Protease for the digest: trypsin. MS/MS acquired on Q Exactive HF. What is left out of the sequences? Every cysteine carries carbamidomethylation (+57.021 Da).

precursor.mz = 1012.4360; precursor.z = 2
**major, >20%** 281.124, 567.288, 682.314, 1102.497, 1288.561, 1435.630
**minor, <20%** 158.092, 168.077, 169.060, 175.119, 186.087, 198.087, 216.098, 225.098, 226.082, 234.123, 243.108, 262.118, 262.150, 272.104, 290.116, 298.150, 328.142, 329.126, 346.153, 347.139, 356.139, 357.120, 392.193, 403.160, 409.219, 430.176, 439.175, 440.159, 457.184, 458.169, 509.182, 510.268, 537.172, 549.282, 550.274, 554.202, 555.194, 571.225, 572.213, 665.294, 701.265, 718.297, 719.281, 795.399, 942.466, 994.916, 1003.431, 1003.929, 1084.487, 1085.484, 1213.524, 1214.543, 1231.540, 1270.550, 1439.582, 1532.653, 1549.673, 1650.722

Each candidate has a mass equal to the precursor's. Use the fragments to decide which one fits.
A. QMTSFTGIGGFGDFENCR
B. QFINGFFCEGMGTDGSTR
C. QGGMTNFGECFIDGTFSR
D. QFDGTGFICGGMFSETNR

Answer C: QGGMTNFGECFIDGTFSR. b and y ions matched in the spectrum: 1 for A, 1 for B, 16 for C and 1 for D.

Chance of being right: 99%
Assigned peaks: 175.119 [y1]; 262.150 [y2]; 409.219 [y3]; 510.268 [y4]; 567.288 [y5]; 682.314 [y6]; 795.399 [y7]; 942.466 [y8]; 1102.497 [y9]; 1231.540 [y10]; 1288.561 [y11]; 1435.630 [y12]; 1549.673 [y13]; 1650.722 [y14]; 186.087 [b2]; 243.108 [b3]; 392.193 [y3-NH3]; 549.282 [y5-H2O]; 665.294 [y6-NH3]; 1084.487 [y9-H2O]; 1213.524 [y10-H2O]; 1270.550 [y11-H2O]; 1532.653 [y13-NH3]; 168.077 [b2-H2O]; 169.060 [b2-NH3]; 225.098 [b3-H2O]; 226.082 [b3-NH3]; 356.139 [b4-H2O]; 357.120 [b4-NH3]; 457.184 [b5-H2O]; 458.169 [b5-NH3]; 571.225 [b6-H2O]; 572.213 [b6-NH3]; 718.297 [b7-H2O]; 719.281 [b7-NH3]; 1439.582 [b13-H2O]; 158.092 [a2]; 1003.431 [parent-H2O^2]; 1003.929 [parent-NH3^2]; 198.087 [int TN-H2O]; 216.098 [int TN]; 234.123 [int NF-CO]; 262.118 [int NF]; 272.104 [int GMT-H2O]; 290.116 [int GMT]; 329.126 [int MTN-H2O]; 347.139 [int MTN]; 1085.484 [y9-H2O 13C]